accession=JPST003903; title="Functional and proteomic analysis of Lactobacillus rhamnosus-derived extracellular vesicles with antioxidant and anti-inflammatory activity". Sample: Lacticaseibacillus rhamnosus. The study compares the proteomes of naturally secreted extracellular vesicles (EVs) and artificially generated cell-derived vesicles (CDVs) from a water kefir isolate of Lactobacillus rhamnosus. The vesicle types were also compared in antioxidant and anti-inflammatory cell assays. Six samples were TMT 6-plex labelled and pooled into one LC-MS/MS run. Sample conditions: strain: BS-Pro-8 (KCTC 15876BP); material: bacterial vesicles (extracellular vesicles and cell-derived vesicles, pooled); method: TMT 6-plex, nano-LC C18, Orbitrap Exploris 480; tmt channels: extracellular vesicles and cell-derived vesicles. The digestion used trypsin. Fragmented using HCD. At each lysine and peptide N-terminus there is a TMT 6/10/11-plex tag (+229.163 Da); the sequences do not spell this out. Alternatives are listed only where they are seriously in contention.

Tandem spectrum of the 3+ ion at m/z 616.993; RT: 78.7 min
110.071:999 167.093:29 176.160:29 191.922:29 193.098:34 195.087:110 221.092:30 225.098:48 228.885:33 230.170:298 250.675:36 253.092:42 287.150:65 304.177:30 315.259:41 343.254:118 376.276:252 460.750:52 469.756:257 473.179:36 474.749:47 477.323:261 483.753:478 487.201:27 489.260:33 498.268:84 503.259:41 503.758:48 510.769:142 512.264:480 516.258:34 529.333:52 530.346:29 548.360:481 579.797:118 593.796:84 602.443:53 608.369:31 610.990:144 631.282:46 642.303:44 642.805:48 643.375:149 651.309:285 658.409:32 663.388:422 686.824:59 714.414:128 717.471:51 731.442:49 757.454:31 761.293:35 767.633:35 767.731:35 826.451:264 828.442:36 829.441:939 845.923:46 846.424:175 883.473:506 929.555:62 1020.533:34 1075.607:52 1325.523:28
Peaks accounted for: immonium H (110.071) | b(5) (829.441) | y(6) (883.473) | y(3) (548.360) | b(7)++ (512.264) | b(6)++ (483.753) | y(4) (663.388) | whole tag (230.170) | b(9)++ (651.309) | y(5) (826.451) | y(2) (477.323) | y(1) (376.276) | b(3) (643.375) | precursor-H2O+++ (610.990) | y(7)++ (510.769) | b(4) (714.414) | b(1) (343.254) | int HG (195.087) | b(8)++ (593.796) | b(10)++ (686.824) | b(2) (529.333) | b(7)-H2O++ isotope (503.758) | b(9)-H2O++ isotope (642.805) | int DH-CO (225.098) | b(6)-H2O++ (474.749) | b(9)-H2O++ (642.303) | int DH (253.092) | b(7)-H2O++ (503.259) | a(1) (315.259) | int DHGY (473.179) | int GY-CO (193.098) | y(7) (1020.533) | int GY (221.092) | y(3)-H2O (530.346) | int HG-CO (167.093)
Possible peptides:
1. LWNADHGYDATK | 0.99
Molecular formula: C78[13C]8H127N19[15N]2O24
Monoisotopic mass: 1847.9572 Da
Share of listed intensity explained: 82%
Cleavages seen: 11 of 11
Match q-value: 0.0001